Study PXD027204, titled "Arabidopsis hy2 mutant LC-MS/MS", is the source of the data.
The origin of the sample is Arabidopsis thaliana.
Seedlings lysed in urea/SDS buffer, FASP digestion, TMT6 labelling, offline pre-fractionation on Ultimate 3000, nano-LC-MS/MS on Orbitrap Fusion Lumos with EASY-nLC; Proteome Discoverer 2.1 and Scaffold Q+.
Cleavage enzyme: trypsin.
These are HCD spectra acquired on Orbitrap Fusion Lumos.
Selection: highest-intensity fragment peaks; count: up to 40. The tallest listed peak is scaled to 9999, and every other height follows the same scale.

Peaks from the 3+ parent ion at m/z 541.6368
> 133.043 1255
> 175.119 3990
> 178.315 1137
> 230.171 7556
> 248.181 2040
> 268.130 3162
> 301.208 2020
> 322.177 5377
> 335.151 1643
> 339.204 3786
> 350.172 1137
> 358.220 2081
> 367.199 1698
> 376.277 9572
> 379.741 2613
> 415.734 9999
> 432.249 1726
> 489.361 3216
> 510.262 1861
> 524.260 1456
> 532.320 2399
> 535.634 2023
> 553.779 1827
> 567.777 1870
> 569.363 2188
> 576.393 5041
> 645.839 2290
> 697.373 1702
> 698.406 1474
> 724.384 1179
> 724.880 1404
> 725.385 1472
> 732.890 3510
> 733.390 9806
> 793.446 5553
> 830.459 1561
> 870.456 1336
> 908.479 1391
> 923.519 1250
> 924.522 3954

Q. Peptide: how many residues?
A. Residues: 10.

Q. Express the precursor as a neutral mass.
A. M = (m/z − 1.00728) × 3 = 1621.889 Da.

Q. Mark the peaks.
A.
m/z 376.277: y1
m/z 489.361: y2
m/z 576.393: y3
m/z 793.446: y5
m/z 908.479: y6
m/z 358.220: b4^2
m/z 830.459: b5
m/z 415.734: b5^2
m/z 524.260: b7^2
m/z 567.777: b8^2
m/z 510.262: y7-H2O^2
m/z 569.363: b3-NH3
m/z 698.406: b4-NH3
m/z 870.456: b6-NH3
m/z 535.634: precursor-H2O^3
m/z 133.043: imm. C(cam)
m/z 230.171: intact tag

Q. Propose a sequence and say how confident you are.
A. (tmt)-TRVEDGC(cam)SIK(tmt)
ID confidence: secure, 99%

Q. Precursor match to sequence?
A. Taking 541.6361 as the calculated m/z, the error equals +1.4 ppm.

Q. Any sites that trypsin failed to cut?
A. Yes: after R2 (1 in all).

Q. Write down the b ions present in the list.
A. b4, b5, b7 and b8.

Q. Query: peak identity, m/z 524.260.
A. For m/z 524.260, the assignment is b7^2: the first 7 residues (TRVEDGC), charge 2+.